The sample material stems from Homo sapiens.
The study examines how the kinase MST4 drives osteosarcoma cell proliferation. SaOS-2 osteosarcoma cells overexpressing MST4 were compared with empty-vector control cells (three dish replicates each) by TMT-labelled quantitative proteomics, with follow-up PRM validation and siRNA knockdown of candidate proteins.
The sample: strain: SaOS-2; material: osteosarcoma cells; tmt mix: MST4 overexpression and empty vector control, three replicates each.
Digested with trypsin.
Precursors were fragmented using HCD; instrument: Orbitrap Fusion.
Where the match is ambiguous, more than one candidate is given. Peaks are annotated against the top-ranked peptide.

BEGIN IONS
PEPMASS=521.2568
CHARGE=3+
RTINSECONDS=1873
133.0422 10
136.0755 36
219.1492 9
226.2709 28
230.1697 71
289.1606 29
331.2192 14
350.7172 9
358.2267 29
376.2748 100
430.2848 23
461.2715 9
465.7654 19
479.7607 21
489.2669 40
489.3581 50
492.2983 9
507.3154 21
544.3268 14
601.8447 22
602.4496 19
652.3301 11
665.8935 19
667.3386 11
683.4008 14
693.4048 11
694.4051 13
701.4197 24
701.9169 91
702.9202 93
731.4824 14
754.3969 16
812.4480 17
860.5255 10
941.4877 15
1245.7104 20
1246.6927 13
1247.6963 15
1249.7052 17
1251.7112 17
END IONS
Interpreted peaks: 376.2748 = y1, 507.3154 = y2, 667.3386 = y3, 358.2267 = b1, 489.2669 = b2, 652.3301 = b3, 461.2715 = a2, 133.0422 = immonium C(cam), 136.0755 = immonium Y, 230.1697 = intact tag
Candidate peptides:
  [TMT6plex]-QMYQDC[Carbamidomethyl]MK[TMT6plex] - 99%
Mass error: -1.2 ppm
Explained intensity: 33%
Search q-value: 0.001
Organism: Homo sapiens
Precursor neutral mass: 1560.749 Da